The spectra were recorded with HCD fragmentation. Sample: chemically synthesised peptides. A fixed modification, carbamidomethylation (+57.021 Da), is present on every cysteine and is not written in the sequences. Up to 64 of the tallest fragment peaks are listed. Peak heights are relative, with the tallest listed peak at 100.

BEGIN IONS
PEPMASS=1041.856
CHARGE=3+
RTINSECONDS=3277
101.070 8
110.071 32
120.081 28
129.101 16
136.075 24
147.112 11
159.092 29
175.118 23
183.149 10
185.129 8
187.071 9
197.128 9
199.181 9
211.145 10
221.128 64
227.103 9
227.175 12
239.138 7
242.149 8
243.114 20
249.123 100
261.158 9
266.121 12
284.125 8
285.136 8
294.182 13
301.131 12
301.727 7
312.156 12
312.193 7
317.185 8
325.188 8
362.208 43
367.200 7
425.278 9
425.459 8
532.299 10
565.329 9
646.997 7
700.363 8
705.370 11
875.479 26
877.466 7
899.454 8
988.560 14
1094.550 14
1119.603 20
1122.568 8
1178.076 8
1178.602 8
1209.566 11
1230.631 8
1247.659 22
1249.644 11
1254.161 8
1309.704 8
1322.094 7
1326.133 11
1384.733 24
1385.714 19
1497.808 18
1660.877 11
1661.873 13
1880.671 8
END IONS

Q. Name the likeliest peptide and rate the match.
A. TFLLYNQGPEYHYLHQMLGLGLCLSR (firm)

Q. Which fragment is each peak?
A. 249.123 = b2, 221.128 = a2, 362.208 = b3, 110.071 = imm H, 120.081 = imm F, 875.479 = y8, 136.075 = imm Y, 1384.733 = y12, 175.118 = y1, 1247.659 = y11, 1119.603 = y10, 1497.808 = y13, 988.560 = y9, 1661.873 = y14 M+1, 301.131 = int. YH, 227.175 = int. LL, 705.370 = y6, 1660.877 = y14, 227.103 = int. PE, 261.158 = int. FL, 199.181 = int. LL-CO, 1230.631 = y11-NH3, 899.454 = y15²⁺, 284.125 = int. GPE, 1178.076 = y20-NH3²⁺, 101.070 = imm Q, 1122.568 = y19²⁺